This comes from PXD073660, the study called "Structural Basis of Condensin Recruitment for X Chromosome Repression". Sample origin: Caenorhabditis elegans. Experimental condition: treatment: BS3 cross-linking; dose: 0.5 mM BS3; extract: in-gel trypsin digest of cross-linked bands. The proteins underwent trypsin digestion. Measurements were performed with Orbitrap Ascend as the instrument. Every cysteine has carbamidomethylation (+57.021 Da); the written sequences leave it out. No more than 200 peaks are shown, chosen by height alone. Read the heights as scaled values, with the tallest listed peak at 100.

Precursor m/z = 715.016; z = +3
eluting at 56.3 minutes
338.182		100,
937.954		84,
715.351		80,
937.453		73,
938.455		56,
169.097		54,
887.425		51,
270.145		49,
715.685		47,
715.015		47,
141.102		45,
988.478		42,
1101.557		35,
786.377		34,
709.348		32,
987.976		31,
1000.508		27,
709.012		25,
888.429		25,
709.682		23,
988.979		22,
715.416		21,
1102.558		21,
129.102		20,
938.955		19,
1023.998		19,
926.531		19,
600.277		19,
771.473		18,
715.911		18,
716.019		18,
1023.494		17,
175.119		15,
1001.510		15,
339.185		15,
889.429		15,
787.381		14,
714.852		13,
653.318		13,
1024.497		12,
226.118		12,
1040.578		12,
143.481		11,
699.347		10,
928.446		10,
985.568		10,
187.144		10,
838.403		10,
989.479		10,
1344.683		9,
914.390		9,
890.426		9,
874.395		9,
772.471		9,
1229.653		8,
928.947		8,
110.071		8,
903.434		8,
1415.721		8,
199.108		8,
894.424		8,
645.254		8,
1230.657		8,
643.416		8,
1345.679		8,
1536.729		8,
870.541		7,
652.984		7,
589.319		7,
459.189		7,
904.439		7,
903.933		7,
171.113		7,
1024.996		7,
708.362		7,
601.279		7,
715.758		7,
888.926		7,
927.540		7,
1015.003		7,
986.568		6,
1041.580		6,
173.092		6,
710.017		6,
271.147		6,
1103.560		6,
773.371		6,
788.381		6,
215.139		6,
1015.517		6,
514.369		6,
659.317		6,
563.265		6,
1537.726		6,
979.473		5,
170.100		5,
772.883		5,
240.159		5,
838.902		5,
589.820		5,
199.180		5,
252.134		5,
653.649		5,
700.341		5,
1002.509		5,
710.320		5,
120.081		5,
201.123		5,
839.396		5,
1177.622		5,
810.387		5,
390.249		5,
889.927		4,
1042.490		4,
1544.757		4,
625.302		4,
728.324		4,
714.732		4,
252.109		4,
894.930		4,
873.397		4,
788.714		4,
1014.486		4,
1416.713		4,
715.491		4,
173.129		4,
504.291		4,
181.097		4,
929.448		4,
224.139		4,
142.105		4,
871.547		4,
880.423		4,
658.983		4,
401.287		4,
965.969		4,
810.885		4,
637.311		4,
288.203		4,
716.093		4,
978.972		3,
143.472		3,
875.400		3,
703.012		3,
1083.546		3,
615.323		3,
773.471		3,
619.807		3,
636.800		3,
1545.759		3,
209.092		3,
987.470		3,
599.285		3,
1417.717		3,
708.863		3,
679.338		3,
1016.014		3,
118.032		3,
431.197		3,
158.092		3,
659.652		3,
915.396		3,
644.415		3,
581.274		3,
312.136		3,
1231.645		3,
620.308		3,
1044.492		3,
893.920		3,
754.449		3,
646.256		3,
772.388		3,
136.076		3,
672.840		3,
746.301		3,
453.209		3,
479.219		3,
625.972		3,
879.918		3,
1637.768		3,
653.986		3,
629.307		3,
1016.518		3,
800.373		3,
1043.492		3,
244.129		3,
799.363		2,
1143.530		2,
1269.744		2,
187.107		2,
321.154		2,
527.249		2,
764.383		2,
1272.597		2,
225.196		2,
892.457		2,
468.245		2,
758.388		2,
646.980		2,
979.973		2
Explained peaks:
- 175.12: y1 +R
- 338.18: y2 +Y
- 453.21: y3 +D
- 600.28: y4 +F
- 699.35: y5 +V
- 786.38: y6 +S
- 887.43: y7 +T
- 1000.51: y8 +L
- 1101.56: y9 +T
- 1229.65: y10 +K
- 1344.68: y11 +D
- 672.84: y11^2+
- 1415.72: y12 +A
- 708.36: y12^2+
- 1544.76: y13 +E
- 772.88: y13^2+
- 838.40: y14^2+ +M
- 937.45: y16^2+ +PT
- 625.30: y16^3+
- 987.98: y17^2+ +T
- 658.98: y17^3+
- 1023.49: y18^2+ +A
- 169.10: b2 +PA
- 270.15: b3 +T
- 468.25: b5 +PT
- 599.29: b6 +M
- 728.32: b7 +E
- 799.36: b8 +A
- 914.39: b9 +D
- 1042.49: b10 +K
- 1143.53: b11 +T
- 679.34: b13^2+ +LT
- 772.39: b15^2+ +SV
- 903.43: b17^2+ +FD
- 158.09: y1-NH3
- 321.15: y2-NH3
- 1083.55: y9-H2O
- 879.92: y15-H2O^2+
- 928.45: y16-H2O^2+
- 978.97: y17-H2O^2+
- 1014.49: y18-H2O^2+
- 252.13: b3-H2O
- 581.27: b6-H2O
- 710.32: b7-H2O
- 563.27: b11-H2O^2+
- 619.81: b12-H2O^2+
- 894.42: b17-H2O^2+
- 141.10: a2
- 709.01: precursor-H2O^3+
- 715.02: precursor^3+
- 171.11: int. TP-CO
- 173.09: int. AT
- 181.10: int. TP-H2O
- 187.11: int. SV
- 187.14: int. TL-CO
- 199.11: int. TP
- 215.14: int. TL
- 244.13: int. DK
- 431.20: int. TPTM
- 459.19: int. PTME
- 645.25: int. PTMEAD
- 120.08: imm(F)
- 136.08: imm(Y)
- 142.11: a2 13C
- 170.10: b2 13C
- 271.15: b3 13C
- 339.19: y2 13C
- 601.28: y4 13C
- 620.31: b12-H2O^2+ 13C
- 646.26: int. PTMEAD 13C
- 659.32: y17^3+ 13C
- 659.65: y17^3+ 13C2
- 708.86: y12^2+ 13C
- 709.35: precursor-H2O^3+ 13C
- 709.68: precursor-H2O^3+ 13C2
- 710.02: precursor-H2O^3+ 13C3
- 715.35: precursor^3+ 13C
- 715.69: precursor^3+ 13C2
- 716.02: precursor^3+ 13C3
- 787.38: y6 13C
- 788.38: y6 13C2
- 838.90: y14^2+ 13C
- 880.42: y15-H2O^2+ 13C
- 888.43: y7 13C
- 889.43: y7 13C2
- 890.43: y7 13C3
- 894.93: b17-H2O^2+ 13C
- 903.93: b17^2+ 13C
- 904.44: b17^2+ 13C2
- 915.40: b9 13C
- 928.95: y16-H2O^2+ 13C
- 929.45: y16-H2O^2+ 13C2
- 937.95: y16^2+ 13C
- 938.46: y16^2+ 13C2
- 938.96: y16^2+ 13C3
- 979.47: y17-H2O^2+ 13C
- 979.97: y17-H2O^2+ 13C2
- 988.48: y17^2+ 13C
- 988.98: y17^2+ 13C2
- 989.48: y17^2+ 13C3
- 1001.51: y8 13C
- 1002.51: y8 13C2
- 1024.00: y18^2+ 13C
- 1024.50: y18^2+ 13C2
- 1025.00: y18^2+ 13C3
- 1043.49: b10 13C
- 1044.49: b10 13C2
- 1102.56: y9 13C
- 1103.56: y9 13C2
- 1230.66: y10 13C
- 1345.68: y11 13C
- 1416.71: y12 13C
- 1417.72: y12 13C2
- 1545.76: y13 13C
First choice: PATPTMEADKTLTSVFDYR
Probability: 99%
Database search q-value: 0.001; Source protein: Condensin complex subunit dpy-26 (dpy-26, G5EGE9); Position in protein: 1058-1076; Organism: Caenorhabditis elegans; Precursor neutral mass: 2142.026 Da